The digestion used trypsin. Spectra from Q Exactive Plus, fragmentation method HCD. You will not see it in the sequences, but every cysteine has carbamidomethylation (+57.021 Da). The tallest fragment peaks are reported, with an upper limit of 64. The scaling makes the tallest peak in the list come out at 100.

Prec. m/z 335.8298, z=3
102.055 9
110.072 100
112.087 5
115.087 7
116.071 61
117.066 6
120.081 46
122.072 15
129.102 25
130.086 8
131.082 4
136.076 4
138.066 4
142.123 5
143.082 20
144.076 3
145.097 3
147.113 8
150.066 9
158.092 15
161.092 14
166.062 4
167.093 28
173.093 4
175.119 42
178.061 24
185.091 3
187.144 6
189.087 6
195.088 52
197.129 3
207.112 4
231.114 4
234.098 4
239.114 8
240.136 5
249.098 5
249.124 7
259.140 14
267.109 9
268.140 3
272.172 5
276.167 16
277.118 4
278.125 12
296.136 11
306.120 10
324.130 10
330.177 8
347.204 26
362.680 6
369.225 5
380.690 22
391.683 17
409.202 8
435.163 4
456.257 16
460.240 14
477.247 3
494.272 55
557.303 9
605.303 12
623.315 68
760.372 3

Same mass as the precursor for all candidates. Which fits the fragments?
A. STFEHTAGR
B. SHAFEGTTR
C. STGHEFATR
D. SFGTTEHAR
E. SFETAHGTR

Option C.

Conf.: 0.99
Peaks accounted for: 102.06 imm E | 110.07 imm H | 112.09 imm R-NH3 | 120.08 imm F | 145.10 int(AT-CO) | 158.09 y1-NH3 | 161.09 a2 | 167.09 int(GH-CO) | 173.09 int(AT) | 175.12 y1 | 189.09 b2 | 195.09 int(GH) | 239.11 int(HE-CO) | 249.10 int(HE-H2O) | 249.12 int(EF-CO) | 259.14 y2-NH3 | 267.11 int(HE) | 276.17 y2 | 277.12 int(EF) | 278.13 int(TGH-H2O) | 296.14 int(TGH) | 306.12 int(GHE-H2O) | 324.13 int(GHE) | 330.18 y3-NH3 | 347.20 y3 | 380.69 y6(2+) | 409.20 y7(2+) | 477.25 y4-NH3 | 494.27 y4 | 605.30 y5-H2O | 623.32 y5 | 760.37 y6